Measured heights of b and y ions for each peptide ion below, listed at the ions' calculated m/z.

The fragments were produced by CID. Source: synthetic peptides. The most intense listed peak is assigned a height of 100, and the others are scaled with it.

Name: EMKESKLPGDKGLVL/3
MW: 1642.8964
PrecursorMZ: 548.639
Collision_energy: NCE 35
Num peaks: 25
231.1703 4 y2+
389.1853 1 b3+
399.7396 100 y8++
401.2758 13 y4+
423.7231 3 b7++
456.2816 32 y9++
472.2495 2 b8++
500.7602 6 b9++
518.2279 5 b4+
520.3292 7 y10++
529.3708 5 y5+
563.8452 12 y11++
605.2599 2 b5+
622.3212 1 b11++
628.3665 8 y12++
644.3978 2 y6+
692.4139 14 y13++
701.4192 6 y7+
707.3740 4 b13++
733.3549 6 b6+
756.9081 13 b14++
757.9342 14 y14++
798.4720 39 y8+
846.4390 8 b7+
911.5560 3 y9+

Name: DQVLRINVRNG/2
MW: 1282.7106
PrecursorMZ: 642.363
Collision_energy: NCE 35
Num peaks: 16
244.0928 4 b2+
343.1612 2 b3+
414.7436 1 y7++
445.2518 1 y4+
456.2453 1 b4+
471.2856 2 y8++
520.8198 2 y9++
547.8251 8 b9++
559.2947 4 y5+
584.8491 100 y10++
604.8466 8 b10++
612.3464 5 b5+
672.3787 6 y6+
725.4304 1 b6+
839.4734 3 b7+
938.5418 3 b8+

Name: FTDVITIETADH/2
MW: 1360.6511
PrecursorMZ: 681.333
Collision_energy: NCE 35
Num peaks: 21
249.1234 10 b2+
271.1037 4 y2+
342.1408 6 y3+
364.1503 18 b3+
443.1885 16 y4+
463.2187 31 b4+
499.7613 2 y9++
557.2748 2 y10++
572.2311 46 y5+
576.3028 38 b5+
607.7986 8 y11++
786.3629 100 y7+
790.4345 14 b7+
899.4469 79 y8+
919.4771 5 b8+
998.5153 13 y9+
1020.5248 3 b9+
1091.5619 4 b10+
1113.5422 24 y10+
1206.5889 17 b11+
1214.5900 1 y11+